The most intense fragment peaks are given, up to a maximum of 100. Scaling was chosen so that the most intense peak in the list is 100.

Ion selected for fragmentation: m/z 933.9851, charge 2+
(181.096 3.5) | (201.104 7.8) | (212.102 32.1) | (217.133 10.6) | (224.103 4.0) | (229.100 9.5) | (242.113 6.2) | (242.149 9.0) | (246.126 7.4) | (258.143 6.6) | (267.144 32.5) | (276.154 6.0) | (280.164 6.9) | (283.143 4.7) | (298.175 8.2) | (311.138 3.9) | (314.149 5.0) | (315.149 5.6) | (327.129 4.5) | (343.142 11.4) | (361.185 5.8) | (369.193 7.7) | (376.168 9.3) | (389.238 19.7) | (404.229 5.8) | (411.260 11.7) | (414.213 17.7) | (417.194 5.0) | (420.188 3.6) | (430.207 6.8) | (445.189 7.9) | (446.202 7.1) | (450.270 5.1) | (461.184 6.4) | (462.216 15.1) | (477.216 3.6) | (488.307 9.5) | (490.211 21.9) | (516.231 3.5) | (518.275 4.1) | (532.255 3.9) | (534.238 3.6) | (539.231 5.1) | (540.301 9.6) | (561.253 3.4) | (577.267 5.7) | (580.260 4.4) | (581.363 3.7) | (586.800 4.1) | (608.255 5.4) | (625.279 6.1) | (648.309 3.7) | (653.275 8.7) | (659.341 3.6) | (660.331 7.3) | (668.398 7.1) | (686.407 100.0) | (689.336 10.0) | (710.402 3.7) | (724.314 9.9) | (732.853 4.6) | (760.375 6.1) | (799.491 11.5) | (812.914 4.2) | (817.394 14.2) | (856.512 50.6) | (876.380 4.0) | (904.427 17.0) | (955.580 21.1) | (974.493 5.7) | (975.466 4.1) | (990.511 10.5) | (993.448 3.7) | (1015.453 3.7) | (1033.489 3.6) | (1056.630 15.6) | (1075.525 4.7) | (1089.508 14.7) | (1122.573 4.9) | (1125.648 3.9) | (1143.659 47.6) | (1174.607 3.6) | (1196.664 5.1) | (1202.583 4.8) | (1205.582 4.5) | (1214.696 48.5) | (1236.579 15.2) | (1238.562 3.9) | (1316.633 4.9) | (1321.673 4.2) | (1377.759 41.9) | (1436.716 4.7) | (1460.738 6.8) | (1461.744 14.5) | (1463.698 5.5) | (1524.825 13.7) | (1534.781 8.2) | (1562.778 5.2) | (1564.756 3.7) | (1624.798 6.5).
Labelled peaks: 201.104 (PM-CO internal), 212.102 (b3), 229.100 (PM internal), 258.143 (y2-H2O), 276.154 (y2), 280.164 (PTV-H2O internal), 283.143 (FY-CO internal), 298.175 (PTV internal), 311.138 (FY internal), 315.149 (a4), 343.142 (b4), 376.168 (PMF internal), 389.238 (y3), 411.260 (LPTV internal), 462.216 (a5), 488.307 (y4), 490.211 (b5), 539.231 (PMFY internal), 540.301 (PTVLE internal), 625.279 (a6), 653.275 (b6), 668.398 (y6-H2O), 686.407 (y6), 724.314 (b7), 799.491 (y7), 856.512 (y8), 955.580 (y9), 993.448 (b10-H2O), 1056.630 (y10), 1125.648 (y11-H2O), 1143.659 (y11), 1214.696 (y12), 1377.759 (y13), 1524.825 (y14)
Best candidate: GGPMFYASTVGLPTVLEK 99%
Molecular formula: C86H135N19O25S | Precursor error: -2.2 ppm | Backbone bonds with an ion: 13 of 17 | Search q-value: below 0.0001 | Source protein: Peroxisomal bifunctional enzyme (EHHADH, Q08426) | Taxon: Homo sapiens
Likely co-fragmented peptide: SGPFGQIFRPDNFVFGQSGAGNNWAK (3+, m/z 933.45): 242.113 (b3), 404.229 (y3), 446.202 (b5), 518.275 (y4), 689.336 (y6), 760.375 (y7), 817.394 (y8), 904.427 (y9), 990.511 (b9), 1089.508 (y11), 1236.579 (y12), 1316.633 (b12), 1463.698 (b13), 1562.778 (b14)

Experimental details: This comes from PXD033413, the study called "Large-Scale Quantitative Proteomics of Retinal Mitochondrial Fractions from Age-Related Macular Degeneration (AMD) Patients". The sample was taken from Homo sapiens. Conditions of this sample: material: retinal pigment epithelium, organelle-enriched fraction; clinical group: no AMD (Minnesota Grading System stage 1). The protein sample was treated with trypsin for digestion. The instrument in this experiment was Orbitrap Fusion Lumos.